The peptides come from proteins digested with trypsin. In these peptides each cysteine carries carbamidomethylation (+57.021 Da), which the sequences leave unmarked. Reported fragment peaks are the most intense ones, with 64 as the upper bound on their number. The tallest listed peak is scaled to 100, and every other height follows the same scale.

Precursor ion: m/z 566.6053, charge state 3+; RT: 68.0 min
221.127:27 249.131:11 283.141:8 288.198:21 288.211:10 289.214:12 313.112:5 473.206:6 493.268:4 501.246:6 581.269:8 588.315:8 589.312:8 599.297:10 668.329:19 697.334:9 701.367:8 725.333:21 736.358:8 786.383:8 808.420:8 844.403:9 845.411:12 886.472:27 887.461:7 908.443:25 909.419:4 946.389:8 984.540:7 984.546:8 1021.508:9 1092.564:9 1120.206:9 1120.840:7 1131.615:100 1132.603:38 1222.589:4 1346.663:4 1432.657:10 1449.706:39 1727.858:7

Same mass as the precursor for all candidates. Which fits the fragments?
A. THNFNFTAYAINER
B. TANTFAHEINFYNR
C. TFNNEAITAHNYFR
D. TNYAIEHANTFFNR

The answer is C. The number of matched b and y ions is 0 for A, 1 for B, 6 for C and 0 for D.

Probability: 99%
Peak identities: 1449.706 is y12, 221.127 is a2, 908.443 is y7, 668.329 is y11^2, 599.297 is y4, 1432.657 is y12-NH3, 1092.564 is y9, 736.358 is y5